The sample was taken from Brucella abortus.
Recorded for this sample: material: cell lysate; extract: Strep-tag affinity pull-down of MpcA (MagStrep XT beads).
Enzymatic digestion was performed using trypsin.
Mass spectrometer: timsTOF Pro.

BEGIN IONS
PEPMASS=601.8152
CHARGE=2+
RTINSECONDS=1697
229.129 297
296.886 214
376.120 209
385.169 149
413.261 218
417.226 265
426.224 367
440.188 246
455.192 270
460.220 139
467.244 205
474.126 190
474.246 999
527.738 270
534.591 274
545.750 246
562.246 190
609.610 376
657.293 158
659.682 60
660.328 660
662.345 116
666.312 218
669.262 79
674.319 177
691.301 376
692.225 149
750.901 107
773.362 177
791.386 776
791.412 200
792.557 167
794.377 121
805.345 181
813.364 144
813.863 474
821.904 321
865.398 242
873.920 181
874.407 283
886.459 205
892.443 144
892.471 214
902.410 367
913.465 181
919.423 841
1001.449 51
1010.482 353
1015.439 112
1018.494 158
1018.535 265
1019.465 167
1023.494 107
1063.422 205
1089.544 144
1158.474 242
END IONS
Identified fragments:
- y5, 660.328
- y6 +M, 791.386
- y7 +Q, 919.423
- y7(2+), 460.220
- y8 +V, 1018.494
- y9 +A, 1089.544
- y6-H2O, 773.362
- y7-NH3, 902.410
- b9-H2O, 1010.482
Rank 1: LAVQMENIER (0.99)
Molecular formula: C50H87N15O17S
Mass error: +2.8 ppm
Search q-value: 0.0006
From protein: Chromosome partition protein Smc (smc, Q57EM4)
Taxon: Brucella abortus
Neutral mass: 1201.616 Da